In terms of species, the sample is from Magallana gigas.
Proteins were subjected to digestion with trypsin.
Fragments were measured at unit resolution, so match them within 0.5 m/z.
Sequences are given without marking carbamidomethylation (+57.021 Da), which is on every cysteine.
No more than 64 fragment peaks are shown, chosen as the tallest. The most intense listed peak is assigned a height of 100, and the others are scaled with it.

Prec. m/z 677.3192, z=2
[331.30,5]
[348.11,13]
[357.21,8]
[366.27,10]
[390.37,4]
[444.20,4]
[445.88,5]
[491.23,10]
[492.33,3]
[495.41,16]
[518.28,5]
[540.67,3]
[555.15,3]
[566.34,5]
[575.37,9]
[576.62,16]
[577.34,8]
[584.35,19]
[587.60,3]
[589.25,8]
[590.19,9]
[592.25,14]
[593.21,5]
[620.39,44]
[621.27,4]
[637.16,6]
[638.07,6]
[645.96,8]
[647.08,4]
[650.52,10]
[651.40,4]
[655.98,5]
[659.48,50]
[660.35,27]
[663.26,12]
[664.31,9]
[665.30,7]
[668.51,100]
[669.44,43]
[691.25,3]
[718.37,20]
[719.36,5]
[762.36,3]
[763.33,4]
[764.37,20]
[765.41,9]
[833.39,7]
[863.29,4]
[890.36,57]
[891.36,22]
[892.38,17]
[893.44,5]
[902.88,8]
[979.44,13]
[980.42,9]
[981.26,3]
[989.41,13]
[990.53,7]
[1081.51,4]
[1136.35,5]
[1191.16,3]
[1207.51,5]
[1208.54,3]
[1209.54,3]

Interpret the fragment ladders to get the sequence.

The neutral mass calculated from the precursor m/z 677.3192 and charge 2+ is 1352.624 Da.

With water plus a proton (19.018) as the starting point, the y ladder from the C-terminus reads:
y 331.30: +312.28 = possibly R + R
y 491.23: +159.93 = C(+57.02)
y 592.25: +101.02 = T
y 663.26: +71.01 = A
y 764.37: +101.11 = T
y 892.38: +128.01 = K/Q
y 979.44: +87.06 = S
Whole peptide (MH+) minus the last y ion: 374.19 = a gap, left open

Beginning at a proton (1.007), read the b ions from the N-terminus:
b 590.19: +589.18 = a gap, left open
b 691.25: +101.06 = T
b 762.36: +71.11 = A
b 863.29: +100.93 = T
b 1136.35: +273.06 = a mass that would fit C(+57.02) + L/I, or S + W
b 1207.51: +71.16 = A
Difference between MH+ less water and the last b ion: 128.11 = K/Q

From b 1136.35, y 331.30 and the neutral mass: 113.01 = L/I

Putting the steps together: (374.19 Da)S(K/Q)TATCLA(K/Q). This is not a full sequence. I and L are not distinguished.

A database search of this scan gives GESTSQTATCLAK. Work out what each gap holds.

374.19: GEST, 374.144 by calculation
Its calculated mass is 1352.624 Da, and the precursor gives 1352.624.

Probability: 99%
Annotated peaks:
- y_3, 331.30
- b_4-H2O, 357.21
- b_5-H2O, 444.20
- y_4, 491.23
- y_4 13C, 492.33
- y_11-H2O++ or y_5-NH3, 575.37
- y_11++, 584.35
- b_6, 590.19
- y_5, 592.25
- y_5 13C, 593.21
- y_6, 663.26
- prec-H2O++, 668.51
- b_7, 691.25
- b_8, 762.36
- y_7, 764.37
- y_7 13C, 765.41
- b_9, 863.29
- y_8, 892.38
- y_8 13C, 893.44
- y_9, 979.44
- y_9 13C, 980.42
- b_11, 1136.35
- b_12, 1207.51
- b_12 13C, 1208.54